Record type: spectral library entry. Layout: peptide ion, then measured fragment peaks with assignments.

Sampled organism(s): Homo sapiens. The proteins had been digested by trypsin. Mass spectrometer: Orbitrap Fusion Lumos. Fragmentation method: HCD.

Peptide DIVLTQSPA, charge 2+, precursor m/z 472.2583
84.045 34 immonium Q-NH3
84.081 19
86.097 197 immonium L/I
87.056 23
88.040 23 a1
101.071 54 immonium Q
102.055 21
104.053 13
110.072 27
120.081 268
129.103 32
130.087 21
136.076 17
141.103 28
143.082 88
143.118 133
147.113 46
156.102 27
157.098 44 internal SP-CO
167.082 15 internal SP-H2O
171.077 15
171.113 101
173.129 29
175.119 24
178.259 20
183.113 29
183.150 16
185.092 81 internal SP
185.165 60 internal IV-CO
187.108 939 y2
187.144 28 internal LT-CO
191.085 57
197.129 35 internal LT-H2O
198.088 32 internal QS-H2O
199.072 24
201.124 999 a2
212.103 14 internal TQ-H2O
213.160 76 internal IV
215.139 43 internal LT
216.098 68 internal QS
217.134 35
219.080 26
229.119 431 b2
230.114 82 internal TQ
232.141 15
233.165 14
245.129 26
256.130 35 y3-H2O
258.145 14
272.173 12
274.140 193 y3
276.156 19
282.109 14
282.182 12
283.166 21
296.198 42 internal VLT-H2O
298.177 19
299.136 36 internal TQS-H2O
300.120 21
301.115 12
314.208 33 internal VLT
314.693 227
317.146 115 internal TQS
325.188 40 internal LTQ-H2O
326.172 13
328.188 273 b3
331.210 31
343.199 26 internal LTQ
367.162 20
371.248 12
383.230 15
384.189 30 y4-H2O
388.228 45
398.205 16
402.199 14 y4
411.225 21
412.221 43
424.256 19
428.261 13
429.235 16
430.231 60 internal LTQS
441.272 54 b4
442.270 21 internal VLTQ
444.294 42
485.236 21 y5-H2O
493.278 18
494.264 14
503.247 13 y5
511.289 54
524.309 31 b5-H2O
529.300 56
531.326 144
542.320 31 b5
575.331 15
598.319 15 y6-H2O
628.379 386
652.367 13 b6-H2O
697.389 15 y7-H2O
739.399 15 b7-H2O
775.447 115
Probability correct: 99%